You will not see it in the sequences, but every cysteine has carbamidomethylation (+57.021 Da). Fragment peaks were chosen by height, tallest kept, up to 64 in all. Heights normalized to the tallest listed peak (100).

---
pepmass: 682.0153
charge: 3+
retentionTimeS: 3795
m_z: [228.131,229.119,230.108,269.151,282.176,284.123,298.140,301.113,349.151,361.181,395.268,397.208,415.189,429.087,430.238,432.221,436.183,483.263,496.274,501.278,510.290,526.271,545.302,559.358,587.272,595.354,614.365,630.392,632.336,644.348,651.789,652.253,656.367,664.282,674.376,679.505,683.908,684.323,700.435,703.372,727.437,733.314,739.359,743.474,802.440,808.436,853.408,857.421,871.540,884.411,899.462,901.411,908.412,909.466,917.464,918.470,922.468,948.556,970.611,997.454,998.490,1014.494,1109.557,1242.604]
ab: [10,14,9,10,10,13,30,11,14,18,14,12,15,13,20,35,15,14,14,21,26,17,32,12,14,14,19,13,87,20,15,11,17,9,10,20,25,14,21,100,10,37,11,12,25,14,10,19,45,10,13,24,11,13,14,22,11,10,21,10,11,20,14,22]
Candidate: SFNSPAEPALLDVASIAADR
P(correct): 99%
PTMs: none | Molecular formula: C89H142N24O31 | Neutral mass: 2043.024 Da | Cleavage: one end was not made by the enzyme | Residues the ladder does not order: S1-N3, P5-E7, P8-A9, A18-R20
Annotated peaks: y7 703.37 | y6 632.34 | b7 733.31 | y4 432.22 | y5 545.30 | PAE internal 298.14 | PALLD internal 510.29 | y8 802.44 | b9 901.41 | b12 1242.60 | b10 1014.49 | y3 361.18 | y13^2 656.37 | y4-NH3 415.19 | b4 436.18 | PALL internal 395.27 | b3 349.15 | b11-H2O 1109.56 | y9 917.46 | LD internal 229.12 | y9-H2O 899.46 | b10-NH3 997.45

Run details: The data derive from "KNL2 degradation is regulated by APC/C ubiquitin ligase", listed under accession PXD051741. The sample comes from Arabidopsis thaliana. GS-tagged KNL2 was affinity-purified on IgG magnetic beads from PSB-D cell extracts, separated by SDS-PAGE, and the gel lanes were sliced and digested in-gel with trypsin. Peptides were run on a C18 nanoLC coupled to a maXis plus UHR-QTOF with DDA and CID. Sample details: extract: IgG bead affinity purification, in-gel tryptic digest. For digestion, trypsin was used. The mass spectrometer used for acquisition was maXis.